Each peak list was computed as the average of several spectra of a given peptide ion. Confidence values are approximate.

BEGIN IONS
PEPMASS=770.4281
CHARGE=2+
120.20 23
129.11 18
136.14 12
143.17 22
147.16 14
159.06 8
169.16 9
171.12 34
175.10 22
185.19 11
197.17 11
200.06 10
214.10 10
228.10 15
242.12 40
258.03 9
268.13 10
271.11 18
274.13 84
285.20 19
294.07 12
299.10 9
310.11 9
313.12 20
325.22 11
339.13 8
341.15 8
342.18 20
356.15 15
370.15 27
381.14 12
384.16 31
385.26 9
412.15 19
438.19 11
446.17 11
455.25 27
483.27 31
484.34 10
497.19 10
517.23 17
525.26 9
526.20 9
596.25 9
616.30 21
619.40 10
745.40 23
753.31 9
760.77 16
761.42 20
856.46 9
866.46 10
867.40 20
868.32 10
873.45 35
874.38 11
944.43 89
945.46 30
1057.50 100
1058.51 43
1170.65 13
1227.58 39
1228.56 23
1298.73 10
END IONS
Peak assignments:
143.17: a2
171.12: b2
175.10: y1
214.10: a3
242.12: b3
274.13: y2
285.20: a4
313.12: b4
342.18: a5
370.15: b5
446.17: y4
455.25: a6
483.27: b6
484.34: b6 13C
517.23: y5
596.25: b7
616.30: y6
745.40: y7
761.42: precursor-H2O 2+
873.45: y8
874.38: y8 13C
944.43: y9
945.46: y9 13C
1057.50: y10
1058.51: y10 13C
1170.65: y11
1227.58: y12
1228.56: y12 13C
1298.73: y13
Top candidate: VAAAGIIAQEVAGDVR
Probability: 99%
Chemical formula: C66H114N20O22 | Monoisotopic mass: 1538.8417 Da | Matched intensity: 66% | Cleavages seen: 13 of 15 | Order not shown by the fragments: V1-A2, G13-D14

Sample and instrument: Sample origin: Zea mays. Ion dissociation was performed by HCD. Fragment m/z values are accurate only to about 0.5.